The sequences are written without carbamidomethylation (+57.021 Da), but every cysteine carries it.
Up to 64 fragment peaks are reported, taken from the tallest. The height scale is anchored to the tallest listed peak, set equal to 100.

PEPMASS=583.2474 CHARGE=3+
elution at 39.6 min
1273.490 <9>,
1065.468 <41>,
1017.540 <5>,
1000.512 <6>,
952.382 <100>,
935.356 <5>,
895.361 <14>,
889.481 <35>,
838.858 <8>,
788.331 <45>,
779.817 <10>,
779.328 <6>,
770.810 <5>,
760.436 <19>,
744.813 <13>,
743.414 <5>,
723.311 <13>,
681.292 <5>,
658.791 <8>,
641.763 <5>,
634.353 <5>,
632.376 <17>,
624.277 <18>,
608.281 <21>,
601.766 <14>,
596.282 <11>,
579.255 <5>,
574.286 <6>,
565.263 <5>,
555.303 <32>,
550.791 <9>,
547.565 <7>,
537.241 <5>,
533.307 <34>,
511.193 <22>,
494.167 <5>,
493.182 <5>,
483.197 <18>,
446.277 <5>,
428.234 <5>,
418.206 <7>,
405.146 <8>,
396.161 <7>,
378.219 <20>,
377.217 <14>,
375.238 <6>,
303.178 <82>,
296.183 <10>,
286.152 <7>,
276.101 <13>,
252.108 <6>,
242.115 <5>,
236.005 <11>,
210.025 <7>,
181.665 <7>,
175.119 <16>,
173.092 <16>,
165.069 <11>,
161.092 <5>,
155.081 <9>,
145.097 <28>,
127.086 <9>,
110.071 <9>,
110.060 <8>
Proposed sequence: ATSGDNHLGGDDW(kyn)DQR (90%)
Formula: C69H102N24O30
Precursor mass error: +0.6 ppm
Bond coverage: 13 of 15
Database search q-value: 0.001
From protein: Chaperone protein DnaK (dnaK, P9WMJ9)
Protein's organism: Mycobacterium tuberculosis
Neutral mass: 1746.720 Da
Stretches of unproven order: G4-D5, G10-D11
Peak identities: y1 175.119 | y2 303.178 | y3 418.206 | y4 608.281 | y5 723.311 | y7 895.361 | y8 952.382 | y9 1065.468 | y10(2+) 601.766 | y11(2+) 658.791 | y13(2+) 744.813 | y14(2+) 788.331 | y15(2+) 838.858 | b2 173.092 | y2-NH3 286.152 | y8-NH3 935.356 | y14-NH3(2+) 779.817 | b2-H2O 155.081 | b3-H2O 242.115 | b8-NH3 779.328 | a2 145.097 | H immonium 110.071

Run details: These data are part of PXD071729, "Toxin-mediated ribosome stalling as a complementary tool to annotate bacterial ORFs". Species sampled: Mycobacterium tuberculosis H37Rv. The digestion used trypsin. The experiment used Orbitrap Eclipse as its mass spectrometer.